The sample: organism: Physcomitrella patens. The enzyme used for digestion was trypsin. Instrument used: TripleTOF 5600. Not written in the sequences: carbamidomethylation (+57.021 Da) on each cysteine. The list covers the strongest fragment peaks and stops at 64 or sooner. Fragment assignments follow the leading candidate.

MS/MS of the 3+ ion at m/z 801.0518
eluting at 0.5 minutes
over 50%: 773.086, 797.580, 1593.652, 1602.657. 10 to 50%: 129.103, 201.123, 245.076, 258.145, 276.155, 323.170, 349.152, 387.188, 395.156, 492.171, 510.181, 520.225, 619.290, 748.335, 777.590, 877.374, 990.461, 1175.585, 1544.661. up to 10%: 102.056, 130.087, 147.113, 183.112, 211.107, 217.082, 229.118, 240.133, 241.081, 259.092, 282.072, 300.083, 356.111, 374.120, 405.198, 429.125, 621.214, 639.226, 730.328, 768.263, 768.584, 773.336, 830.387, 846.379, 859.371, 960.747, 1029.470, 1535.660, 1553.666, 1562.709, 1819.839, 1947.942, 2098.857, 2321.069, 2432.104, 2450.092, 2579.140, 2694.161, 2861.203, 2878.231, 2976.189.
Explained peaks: -
Putative peptide: not identified
Measured neutral mass: 2400.134 Da